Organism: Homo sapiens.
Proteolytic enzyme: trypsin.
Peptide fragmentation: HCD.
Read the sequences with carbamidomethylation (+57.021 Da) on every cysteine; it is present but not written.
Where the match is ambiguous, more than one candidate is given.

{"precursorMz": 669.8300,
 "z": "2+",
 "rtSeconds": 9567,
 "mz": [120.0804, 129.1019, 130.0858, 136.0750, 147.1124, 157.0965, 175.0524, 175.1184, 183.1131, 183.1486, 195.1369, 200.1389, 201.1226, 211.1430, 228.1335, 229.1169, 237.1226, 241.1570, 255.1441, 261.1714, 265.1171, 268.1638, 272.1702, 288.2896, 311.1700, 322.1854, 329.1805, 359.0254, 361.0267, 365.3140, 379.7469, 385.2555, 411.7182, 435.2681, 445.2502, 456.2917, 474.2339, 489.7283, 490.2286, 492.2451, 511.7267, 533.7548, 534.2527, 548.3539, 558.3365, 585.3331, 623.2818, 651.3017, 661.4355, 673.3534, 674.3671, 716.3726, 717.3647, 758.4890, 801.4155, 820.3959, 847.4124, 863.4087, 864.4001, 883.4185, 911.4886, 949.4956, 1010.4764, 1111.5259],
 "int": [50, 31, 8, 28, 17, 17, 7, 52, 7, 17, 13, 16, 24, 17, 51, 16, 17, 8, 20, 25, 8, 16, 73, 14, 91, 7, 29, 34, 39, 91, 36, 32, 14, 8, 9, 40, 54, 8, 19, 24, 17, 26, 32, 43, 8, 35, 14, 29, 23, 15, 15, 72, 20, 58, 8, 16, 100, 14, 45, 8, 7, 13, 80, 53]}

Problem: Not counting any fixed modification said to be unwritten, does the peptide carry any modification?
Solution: Reportable modification: yes; carbamylation on the N-terminus.

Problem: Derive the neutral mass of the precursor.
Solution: 1337.645 Da, from (m/z − 1.00728) × 2.

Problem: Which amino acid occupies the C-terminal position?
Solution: Residue: arginine (R).

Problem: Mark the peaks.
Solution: 175.1184 (y1) | 272.1702 (y2) | 385.2555 (y3) | 456.2917 (y4) | 585.3331 (y5) | 716.3726 (y6) | 847.4124 (y7) | 1010.4764 (y8) | 1111.5259 (y9) | 228.1335 (b2) | 329.1805 (b3) | 492.2451 (b4) | 623.2818 (b5) | 255.1441 (y2-NH3) | 311.1700 (b3-H2O) | 474.2339 (b4-H2O) | 200.1389 (a2) | 183.1486 (int(LP-CO)) | 211.1430 (int(LP)) | 237.1226 (int(TY-CO)) | 265.1171 (int(TY)) | 136.0750 (imm. Y)

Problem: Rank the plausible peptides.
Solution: {"(+43.01)-ALTYMMEALPR": "confident"}